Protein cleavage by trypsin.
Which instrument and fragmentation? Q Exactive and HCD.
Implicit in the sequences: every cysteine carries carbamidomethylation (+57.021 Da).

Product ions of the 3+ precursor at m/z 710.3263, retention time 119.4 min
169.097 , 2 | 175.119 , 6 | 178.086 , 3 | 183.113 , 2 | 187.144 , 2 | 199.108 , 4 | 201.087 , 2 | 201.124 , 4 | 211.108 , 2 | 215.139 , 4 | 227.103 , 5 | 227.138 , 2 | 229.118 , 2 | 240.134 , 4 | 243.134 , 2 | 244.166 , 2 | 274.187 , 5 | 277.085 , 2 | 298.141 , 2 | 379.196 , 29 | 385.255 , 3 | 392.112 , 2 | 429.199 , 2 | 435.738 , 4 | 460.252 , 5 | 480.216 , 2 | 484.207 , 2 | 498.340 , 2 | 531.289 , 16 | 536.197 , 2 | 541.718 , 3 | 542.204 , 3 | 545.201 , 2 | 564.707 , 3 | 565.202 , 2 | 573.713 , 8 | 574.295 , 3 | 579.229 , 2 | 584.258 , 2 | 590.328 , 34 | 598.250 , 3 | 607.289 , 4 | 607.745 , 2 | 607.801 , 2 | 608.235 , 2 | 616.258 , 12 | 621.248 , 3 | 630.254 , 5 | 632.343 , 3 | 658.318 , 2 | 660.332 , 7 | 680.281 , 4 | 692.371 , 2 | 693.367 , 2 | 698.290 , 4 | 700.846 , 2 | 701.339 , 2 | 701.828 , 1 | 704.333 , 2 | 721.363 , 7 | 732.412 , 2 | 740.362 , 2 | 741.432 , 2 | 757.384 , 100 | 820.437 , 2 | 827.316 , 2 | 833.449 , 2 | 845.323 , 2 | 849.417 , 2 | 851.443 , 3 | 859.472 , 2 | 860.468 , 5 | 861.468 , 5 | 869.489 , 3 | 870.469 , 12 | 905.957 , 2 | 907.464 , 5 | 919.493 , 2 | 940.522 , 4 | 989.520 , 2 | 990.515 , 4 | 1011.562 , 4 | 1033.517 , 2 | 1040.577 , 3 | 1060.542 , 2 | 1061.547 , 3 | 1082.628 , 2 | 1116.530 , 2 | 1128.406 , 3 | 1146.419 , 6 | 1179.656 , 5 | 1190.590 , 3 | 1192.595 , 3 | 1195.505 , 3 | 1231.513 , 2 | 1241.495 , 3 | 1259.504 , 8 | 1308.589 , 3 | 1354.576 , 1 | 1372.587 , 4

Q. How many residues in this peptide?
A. Residue count: 19.

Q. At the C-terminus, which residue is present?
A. Arginine [R].

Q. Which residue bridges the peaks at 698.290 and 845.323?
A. The spacing comes out at 147.033. That corresponds to methionine (M) with oxidation, residue mass 147.035.

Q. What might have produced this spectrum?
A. EM[Oxidation]HQGVM[Oxidation]EDGLLPEAGEVR (firm)

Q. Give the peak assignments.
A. y1 = 175.12, y2 = 274.19, y4 = 460.25, y5 = 531.29, y6 = 660.33, y7 = 757.38, y7++ = 379.20, y8 = 870.47, y8++ = 435.74, y10 = 1040.58, b2 = 277.09, b4 = 542.20, b6 = 698.29, b7 = 845.32, b9++ = 545.20, b10 = 1146.42, b10++ = 573.71, b11 = 1259.50, b11++ = 630.25, b12 = 1372.59, y7-NH3 = 740.36, y16-H2O++ = 849.42, b6-H2O = 680.28, b7-H2O = 827.32, b9-H2O++ = 536.20, b10-H2O = 1128.41, b10-H2O++ = 564.71, b10-NH3++ = 565.20, b11-CH4SO = 1195.51, b11-H2O = 1241.50, b11-H2O++ = 621.25, b12-CH4SO = 1308.59, b12-H2O = 1354.58, a11 = 1231.51, internal-PE-CO = 199.11, internal-EA = 201.09, internal-EV-CO = 201.12, internal-EV-H2O = 211.11, internal-PE = 227.10, internal-EV = 229.12, internal-PEA = 298.14, internal-M[Oxidation]ED = 392.11, internal-PEAGE = 484.21

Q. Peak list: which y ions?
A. y1, y2, y4, y5, y6, y7, y8 and y10.

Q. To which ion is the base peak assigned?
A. The ion at m/z 757.384 is y7, corresponding to the last 7 residues (PEAGEVR), charge 1+.

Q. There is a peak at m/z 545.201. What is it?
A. The peak at m/z 545.201 is the ion b9++, which here means the first 9 residues (EMHQGVMED), charge 2+.